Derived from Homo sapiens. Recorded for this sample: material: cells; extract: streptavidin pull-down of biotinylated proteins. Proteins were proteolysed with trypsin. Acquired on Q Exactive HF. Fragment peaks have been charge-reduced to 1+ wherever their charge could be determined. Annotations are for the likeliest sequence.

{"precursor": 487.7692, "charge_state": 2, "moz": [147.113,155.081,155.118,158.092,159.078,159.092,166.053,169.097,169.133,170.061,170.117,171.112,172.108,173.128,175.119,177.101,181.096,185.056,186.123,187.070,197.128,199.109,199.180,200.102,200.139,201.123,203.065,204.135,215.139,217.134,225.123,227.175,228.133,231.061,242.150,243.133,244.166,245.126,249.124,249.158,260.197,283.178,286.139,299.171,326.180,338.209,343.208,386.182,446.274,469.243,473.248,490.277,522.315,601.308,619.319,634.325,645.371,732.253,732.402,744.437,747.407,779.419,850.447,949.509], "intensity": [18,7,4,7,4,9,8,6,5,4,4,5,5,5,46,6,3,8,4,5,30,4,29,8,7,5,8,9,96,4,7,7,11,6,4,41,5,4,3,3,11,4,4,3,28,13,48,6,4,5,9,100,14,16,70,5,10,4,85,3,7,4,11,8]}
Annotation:
m/z 175.12: y1 +R
m/z 343.21: y3 +PA
m/z 490.28: y4 +F
m/z 619.32: y5 +E
m/z 732.40: y6 +L
m/z 243.13: b2 +EI
m/z 158.09: y1-NH3
m/z 326.18: y3-NH3
m/z 473.25: y4-NH3
m/z 601.31: y5-H2O
m/z 225.12: b2-H2O
m/z 338.21: b3-H2O
m/z 215.14: a2
m/z 169.10: int(PA)
m/z 199.18: int(IL-CO)
m/z 217.13: int(FP-CO)
m/z 227.18: int(IL)
m/z 245.13: int(FP)
First choice: EILEFPAR (high, 99%)
PTMs: none | Elemental formula: C45H71N11O13 | Mass error: +0.6 ppm | Share of listed intensity explained: 66% | Backbone bonds with an ion: 5 of 7 | Measured neutral mass: 973.524 Da | Residues the ladder does not order: E1-I2, P6-A7